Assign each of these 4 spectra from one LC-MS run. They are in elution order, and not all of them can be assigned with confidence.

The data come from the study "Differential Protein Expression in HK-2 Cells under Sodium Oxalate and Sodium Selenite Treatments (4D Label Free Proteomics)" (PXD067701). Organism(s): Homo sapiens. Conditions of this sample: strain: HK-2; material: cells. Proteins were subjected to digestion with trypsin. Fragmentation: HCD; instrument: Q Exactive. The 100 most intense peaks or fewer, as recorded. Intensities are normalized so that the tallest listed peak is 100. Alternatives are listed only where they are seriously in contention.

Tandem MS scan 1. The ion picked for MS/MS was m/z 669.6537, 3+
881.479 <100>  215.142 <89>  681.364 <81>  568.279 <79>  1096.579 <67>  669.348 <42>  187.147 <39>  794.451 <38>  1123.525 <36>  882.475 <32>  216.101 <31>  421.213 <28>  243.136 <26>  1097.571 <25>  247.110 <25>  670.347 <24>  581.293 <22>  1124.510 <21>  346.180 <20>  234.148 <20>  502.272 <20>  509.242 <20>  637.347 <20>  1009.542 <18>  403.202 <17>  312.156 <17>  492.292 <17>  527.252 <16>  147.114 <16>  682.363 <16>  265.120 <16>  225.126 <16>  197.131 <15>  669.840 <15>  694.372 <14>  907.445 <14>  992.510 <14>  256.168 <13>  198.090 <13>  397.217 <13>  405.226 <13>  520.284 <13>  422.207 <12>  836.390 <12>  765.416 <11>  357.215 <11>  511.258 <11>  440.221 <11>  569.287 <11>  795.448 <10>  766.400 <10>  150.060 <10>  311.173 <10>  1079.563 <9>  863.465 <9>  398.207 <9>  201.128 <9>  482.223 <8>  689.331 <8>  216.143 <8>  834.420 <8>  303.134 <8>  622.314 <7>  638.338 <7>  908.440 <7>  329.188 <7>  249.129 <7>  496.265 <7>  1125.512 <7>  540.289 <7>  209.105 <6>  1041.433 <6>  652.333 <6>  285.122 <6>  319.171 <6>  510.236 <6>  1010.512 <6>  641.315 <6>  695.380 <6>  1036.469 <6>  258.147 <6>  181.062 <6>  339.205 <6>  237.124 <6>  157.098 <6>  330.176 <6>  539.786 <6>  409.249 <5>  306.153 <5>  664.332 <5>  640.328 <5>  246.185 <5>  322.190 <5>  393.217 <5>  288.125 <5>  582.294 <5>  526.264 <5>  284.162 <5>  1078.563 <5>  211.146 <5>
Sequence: AHLC(+57.02)VLASNC(+57.02)DEPMYVK
Est. probability: 90%
Chemical formula: C85H135N23O27S3 | Backbone bonds with an ion: 13 of 16
Annotated peaks: y1 147.114, b2 209.105, y2 246.185, y5^2 319.171, b3 322.190, y3 409.249, b4 482.223, y4 540.289, b5 581.293, b5 iso1 582.294, y5 637.347, b6 694.372, b6 iso1 695.380, b7 765.416, y6 766.400, y8 1041.433

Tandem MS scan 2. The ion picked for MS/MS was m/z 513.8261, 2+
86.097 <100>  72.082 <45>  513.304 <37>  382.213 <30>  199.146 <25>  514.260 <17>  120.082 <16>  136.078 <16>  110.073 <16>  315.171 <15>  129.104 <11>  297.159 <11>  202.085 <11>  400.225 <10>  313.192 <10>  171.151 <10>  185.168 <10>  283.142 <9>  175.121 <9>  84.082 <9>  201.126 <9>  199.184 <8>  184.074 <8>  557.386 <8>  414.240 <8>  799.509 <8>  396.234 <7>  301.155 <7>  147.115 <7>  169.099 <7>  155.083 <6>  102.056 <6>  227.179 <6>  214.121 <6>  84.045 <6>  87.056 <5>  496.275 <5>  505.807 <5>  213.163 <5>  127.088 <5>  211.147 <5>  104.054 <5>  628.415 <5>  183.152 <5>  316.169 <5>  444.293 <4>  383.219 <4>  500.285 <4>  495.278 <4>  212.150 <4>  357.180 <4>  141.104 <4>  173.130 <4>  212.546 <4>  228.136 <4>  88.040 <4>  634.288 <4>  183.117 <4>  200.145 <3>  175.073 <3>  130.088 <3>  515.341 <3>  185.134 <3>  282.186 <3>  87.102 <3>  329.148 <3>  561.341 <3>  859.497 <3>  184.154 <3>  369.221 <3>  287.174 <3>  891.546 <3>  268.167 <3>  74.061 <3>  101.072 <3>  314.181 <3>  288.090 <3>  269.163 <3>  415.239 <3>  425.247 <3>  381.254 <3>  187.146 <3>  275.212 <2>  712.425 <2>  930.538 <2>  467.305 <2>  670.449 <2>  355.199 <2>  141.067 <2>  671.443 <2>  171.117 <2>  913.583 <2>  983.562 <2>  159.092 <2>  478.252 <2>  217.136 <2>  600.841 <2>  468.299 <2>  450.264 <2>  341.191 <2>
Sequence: LNELIGLVR
Est. probability: 35%
Annotated peaks: Imm-V 72.082, Imm-E-H2O 84.045, Imm-L/I 86.097, Imm-N 87.056, Imm-L/I iso1 87.102, Imm-E 102.056, y1 175.121, b2 228.136, b3 357.180, y4 444.293, y5 557.386, y6 670.449, y7 799.509

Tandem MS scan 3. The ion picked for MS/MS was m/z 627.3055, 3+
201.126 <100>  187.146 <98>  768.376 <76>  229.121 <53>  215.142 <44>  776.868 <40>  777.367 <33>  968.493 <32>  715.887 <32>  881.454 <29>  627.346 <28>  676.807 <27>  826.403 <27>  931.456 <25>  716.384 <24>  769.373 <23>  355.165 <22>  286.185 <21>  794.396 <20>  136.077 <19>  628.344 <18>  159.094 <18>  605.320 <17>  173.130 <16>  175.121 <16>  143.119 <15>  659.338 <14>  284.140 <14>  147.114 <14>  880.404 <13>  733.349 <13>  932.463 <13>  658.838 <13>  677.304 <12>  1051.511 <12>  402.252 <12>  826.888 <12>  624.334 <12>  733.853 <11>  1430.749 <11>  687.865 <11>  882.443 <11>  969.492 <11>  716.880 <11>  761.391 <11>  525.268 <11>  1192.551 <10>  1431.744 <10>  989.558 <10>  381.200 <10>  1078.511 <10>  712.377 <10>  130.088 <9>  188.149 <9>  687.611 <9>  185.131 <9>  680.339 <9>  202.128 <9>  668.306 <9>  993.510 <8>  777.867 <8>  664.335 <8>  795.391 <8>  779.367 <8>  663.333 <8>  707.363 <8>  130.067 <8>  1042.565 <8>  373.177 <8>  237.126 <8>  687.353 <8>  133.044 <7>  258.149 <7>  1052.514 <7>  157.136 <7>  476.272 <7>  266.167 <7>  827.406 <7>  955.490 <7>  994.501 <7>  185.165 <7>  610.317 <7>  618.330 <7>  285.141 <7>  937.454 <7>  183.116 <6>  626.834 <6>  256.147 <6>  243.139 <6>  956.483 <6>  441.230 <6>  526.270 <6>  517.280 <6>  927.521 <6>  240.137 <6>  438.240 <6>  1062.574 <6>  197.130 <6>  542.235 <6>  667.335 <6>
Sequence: DLVSLC(+57.02)NFHNYDNLR
Est. probability: 99%
Chemical formula: C81H122N24O26S | Backbone bonds with an ion: 12 of 14
Annotated peaks: Imm-C(cam) 133.044, Imm-Y 136.077, y1 175.121, a2 201.126, a2 iso1 202.128, b2 229.121, y3 402.252, y4 517.280, y10^2 676.807, y10^2 iso1 677.304, y5 680.339, y11^2 733.349, y11^2 iso1 733.853, y12^2 776.868, y12^2 iso1 777.367, y12^2 iso2 777.867, y6 794.396, y13^2 826.403, y7 931.456, y7 iso1 932.463, y8 1078.511, y9 1192.551

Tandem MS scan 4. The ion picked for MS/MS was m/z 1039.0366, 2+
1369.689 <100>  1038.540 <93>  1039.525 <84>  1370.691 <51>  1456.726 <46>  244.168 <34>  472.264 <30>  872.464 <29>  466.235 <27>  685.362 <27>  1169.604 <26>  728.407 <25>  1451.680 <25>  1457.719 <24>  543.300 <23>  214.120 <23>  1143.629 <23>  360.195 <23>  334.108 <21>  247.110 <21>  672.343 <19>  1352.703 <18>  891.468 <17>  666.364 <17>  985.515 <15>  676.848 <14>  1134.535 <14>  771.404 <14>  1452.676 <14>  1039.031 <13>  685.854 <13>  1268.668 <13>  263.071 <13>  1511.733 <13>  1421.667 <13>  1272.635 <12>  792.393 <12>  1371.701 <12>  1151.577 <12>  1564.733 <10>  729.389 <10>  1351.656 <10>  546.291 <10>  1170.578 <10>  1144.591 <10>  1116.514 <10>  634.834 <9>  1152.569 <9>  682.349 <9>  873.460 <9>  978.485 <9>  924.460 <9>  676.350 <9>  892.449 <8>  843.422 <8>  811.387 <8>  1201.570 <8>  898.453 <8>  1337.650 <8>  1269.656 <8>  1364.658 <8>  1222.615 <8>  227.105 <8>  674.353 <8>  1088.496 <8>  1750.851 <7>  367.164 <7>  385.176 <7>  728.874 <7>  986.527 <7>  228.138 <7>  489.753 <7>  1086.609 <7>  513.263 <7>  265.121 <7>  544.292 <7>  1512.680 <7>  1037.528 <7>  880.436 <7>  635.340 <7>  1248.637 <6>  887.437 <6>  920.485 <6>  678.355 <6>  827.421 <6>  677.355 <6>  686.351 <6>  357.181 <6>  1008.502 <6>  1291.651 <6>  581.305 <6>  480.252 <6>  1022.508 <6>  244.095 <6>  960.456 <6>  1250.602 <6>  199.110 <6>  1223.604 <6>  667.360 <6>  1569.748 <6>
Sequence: GVGLDAINDANLLEAC(+57.02)IYR
Est. probability: 90%
Chemical formula: C89H145N25O30S | Backbone bonds with an ion: 9 of 18
Annotated peaks: b3 214.120, b6 513.263, y6 811.387, y7 924.460, b11-H2O 1022.508, y9 1151.577, y10 1222.615, b13-H2O 1248.637, y11 1337.650, y12 1451.680, y12 iso1 1452.676, y15 1750.851